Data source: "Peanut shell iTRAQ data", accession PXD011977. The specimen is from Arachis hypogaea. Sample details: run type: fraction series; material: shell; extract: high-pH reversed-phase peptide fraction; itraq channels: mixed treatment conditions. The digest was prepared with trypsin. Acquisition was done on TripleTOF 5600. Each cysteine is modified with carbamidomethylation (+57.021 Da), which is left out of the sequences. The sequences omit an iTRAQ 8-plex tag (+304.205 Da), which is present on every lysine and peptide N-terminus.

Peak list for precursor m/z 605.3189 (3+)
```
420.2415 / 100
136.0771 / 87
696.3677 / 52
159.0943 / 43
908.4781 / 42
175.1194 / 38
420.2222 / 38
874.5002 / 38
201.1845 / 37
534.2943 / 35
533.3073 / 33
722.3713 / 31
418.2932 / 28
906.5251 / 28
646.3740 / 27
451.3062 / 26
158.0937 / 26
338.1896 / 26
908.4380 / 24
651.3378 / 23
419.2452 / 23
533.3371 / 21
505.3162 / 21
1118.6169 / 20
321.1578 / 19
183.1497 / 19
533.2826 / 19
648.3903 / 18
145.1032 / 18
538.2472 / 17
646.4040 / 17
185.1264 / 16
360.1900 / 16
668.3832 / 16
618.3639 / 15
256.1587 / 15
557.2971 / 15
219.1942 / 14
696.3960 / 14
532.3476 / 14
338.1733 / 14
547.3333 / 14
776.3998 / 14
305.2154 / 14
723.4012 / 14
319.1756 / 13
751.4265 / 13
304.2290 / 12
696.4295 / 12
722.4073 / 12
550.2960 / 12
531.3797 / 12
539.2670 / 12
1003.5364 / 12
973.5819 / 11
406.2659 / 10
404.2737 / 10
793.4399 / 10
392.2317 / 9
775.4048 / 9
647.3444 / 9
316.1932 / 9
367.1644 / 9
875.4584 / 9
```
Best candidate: DIYPLWALAEYR
Posterior probability: 99%
Other contenders: none found
Molecular formula: C80[13C]7H128N19[15N]O22
Theoretical neutral mass: 1812.9717 Da
Precursor error: -20.3 ppm
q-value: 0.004
Observed mass: 1812.935 Da
Order not shown by the fragments: A9-E10
Identified fragments:
- imm Y, 136.08
- y1-NH3, 158.09
- imm W, 159.09
- y1, 175.12
- int AL, 185.13
- cleaved tag, 305.22
- y2-NH3, 321.16
- y2, 338.19
- a1, 392.23
- b1, 420.24
- a2, 505.32
- b2, 533.34
- y4, 538.25
- y5, 651.34
- a3, 668.38
- b3, 696.40
- y6, 722.37
- b4-H2O, 775.40
- b4, 793.44
- b5, 906.53
- y7, 908.48
- y8-H2O, 1003.54
- y9, 1118.62